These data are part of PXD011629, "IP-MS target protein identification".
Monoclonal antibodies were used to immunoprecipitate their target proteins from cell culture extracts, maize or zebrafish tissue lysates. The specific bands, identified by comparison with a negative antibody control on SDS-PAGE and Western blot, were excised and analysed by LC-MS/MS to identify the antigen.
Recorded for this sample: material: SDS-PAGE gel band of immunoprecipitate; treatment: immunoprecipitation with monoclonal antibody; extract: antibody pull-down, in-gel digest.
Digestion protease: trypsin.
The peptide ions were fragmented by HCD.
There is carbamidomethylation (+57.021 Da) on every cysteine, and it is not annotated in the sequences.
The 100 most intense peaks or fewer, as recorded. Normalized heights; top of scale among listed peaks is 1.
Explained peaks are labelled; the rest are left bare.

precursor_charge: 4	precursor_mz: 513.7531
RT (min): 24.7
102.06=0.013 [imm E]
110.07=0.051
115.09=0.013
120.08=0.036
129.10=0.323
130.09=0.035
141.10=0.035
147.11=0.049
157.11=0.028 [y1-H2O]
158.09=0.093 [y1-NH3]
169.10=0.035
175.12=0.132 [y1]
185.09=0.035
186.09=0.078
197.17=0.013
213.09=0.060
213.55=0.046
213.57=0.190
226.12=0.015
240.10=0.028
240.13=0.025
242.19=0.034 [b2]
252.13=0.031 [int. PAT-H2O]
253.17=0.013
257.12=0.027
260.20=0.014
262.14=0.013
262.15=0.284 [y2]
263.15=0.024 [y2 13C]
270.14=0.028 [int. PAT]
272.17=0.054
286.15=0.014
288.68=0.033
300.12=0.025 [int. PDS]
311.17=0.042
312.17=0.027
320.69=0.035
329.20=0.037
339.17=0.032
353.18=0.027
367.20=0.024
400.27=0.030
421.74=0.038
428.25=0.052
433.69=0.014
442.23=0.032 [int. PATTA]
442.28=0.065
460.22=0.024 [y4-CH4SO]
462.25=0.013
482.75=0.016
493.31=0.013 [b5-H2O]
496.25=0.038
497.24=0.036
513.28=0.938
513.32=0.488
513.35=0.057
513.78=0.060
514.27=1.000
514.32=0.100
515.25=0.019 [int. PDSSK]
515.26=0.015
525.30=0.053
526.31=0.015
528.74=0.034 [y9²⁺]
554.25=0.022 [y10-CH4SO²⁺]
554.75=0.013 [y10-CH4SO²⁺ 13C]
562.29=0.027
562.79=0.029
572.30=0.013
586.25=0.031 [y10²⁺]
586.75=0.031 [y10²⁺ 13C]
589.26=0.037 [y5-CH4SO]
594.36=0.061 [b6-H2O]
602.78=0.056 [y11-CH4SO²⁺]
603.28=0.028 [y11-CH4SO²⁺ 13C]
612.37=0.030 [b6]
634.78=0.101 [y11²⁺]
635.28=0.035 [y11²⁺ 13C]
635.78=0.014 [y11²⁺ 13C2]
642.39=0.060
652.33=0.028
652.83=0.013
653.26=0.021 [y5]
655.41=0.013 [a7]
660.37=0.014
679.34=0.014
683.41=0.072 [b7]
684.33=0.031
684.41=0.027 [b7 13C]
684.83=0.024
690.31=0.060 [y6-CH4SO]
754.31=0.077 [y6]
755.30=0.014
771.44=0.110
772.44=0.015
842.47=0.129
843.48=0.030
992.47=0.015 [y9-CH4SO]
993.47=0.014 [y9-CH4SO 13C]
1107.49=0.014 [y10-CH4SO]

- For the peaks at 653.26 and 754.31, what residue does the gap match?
  A residue mass of 101.05, that of threonine (T), matches the observed gap of 101.05.

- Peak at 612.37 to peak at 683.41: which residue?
  The two peaks differ by 71.04; this matches alanine (A), residue mass 71.04.

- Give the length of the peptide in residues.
  19 residues long.

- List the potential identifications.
  KLPATTATPDSSKTEM[Oxidation]DSR
Confidence in the match: 0.99

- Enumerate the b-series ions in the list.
  b2, b6 and b7.